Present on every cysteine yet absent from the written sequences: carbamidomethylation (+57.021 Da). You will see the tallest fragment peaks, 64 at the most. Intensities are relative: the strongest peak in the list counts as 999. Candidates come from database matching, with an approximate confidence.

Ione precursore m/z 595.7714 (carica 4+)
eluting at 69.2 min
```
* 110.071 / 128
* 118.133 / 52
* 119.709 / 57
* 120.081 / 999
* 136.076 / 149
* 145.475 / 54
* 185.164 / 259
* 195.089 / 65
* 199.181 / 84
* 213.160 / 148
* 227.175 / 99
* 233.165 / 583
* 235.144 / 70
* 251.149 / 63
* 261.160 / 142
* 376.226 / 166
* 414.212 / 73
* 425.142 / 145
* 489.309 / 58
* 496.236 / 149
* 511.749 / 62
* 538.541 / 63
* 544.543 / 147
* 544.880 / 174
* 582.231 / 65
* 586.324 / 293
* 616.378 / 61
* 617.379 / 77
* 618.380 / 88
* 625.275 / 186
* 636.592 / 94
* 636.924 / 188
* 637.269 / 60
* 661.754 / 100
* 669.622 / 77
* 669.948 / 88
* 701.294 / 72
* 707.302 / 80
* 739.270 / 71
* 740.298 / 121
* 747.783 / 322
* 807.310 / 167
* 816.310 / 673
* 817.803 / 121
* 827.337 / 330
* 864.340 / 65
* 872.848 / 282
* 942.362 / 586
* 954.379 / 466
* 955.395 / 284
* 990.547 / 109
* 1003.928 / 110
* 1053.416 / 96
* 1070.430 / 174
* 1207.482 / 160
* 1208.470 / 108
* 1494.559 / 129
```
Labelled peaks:
* 110.071 = immonium H
* 120.081 = immonium F
* 136.076 = immonium Y
* 185.164 = internal LV-CO
* 195.089 = internal HG
* 199.181 = internal LL-CO
* 213.160 = internal LV
* 227.175 = internal LL
* 233.165 = a2+
* 251.149 = internal LH
* 261.160 = b2+
* 376.226 = internal LVY
* 414.212 = internal YLH
* 425.142 = internal HGDD
* 489.309 = internal LLVY
* 496.236 = y3+
* 544.543 = y13+++
* 544.880 = y13+++ isotope
* 582.231 = y14+++
* 625.275 = y4+
* 636.592 = y15+++
* 636.924 = y15+++ isotope
* 661.754 = y10++
* 669.622 = y16+++
* 707.302 = y17+++
* 739.270 = y12-NH3++
* 740.298 = y5+
* 747.783 = y12++
* 807.310 = y13-H2O++
* 816.310 = y13++
* 827.337 = y6+
* 864.340 = y14-NH3++
* 872.848 = y14++
* 942.362 = y7+
* 954.379 = y15++
* 1003.928 = y16++
* 1070.430 = y8+
* 1207.482 = y9+
* 1494.559 = y12+
Rank 1: FLLVYLHGDDHQDSDEFCR[+14.0157] (0.75) or FLLVYLHGDDHQDSDE[+14.0157]FCR (0.15)
Same sequence; the site is what is uncertain.
Neutral mass: 2379.056 Da

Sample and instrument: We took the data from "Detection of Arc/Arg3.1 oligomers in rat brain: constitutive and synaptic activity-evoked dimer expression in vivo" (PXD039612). Species sampled: Rattus norvegicus. Enzymatic digestion was performed using trypsin. The spectra come from Orbitrap Exploris 480, and fragmentation was by HCD.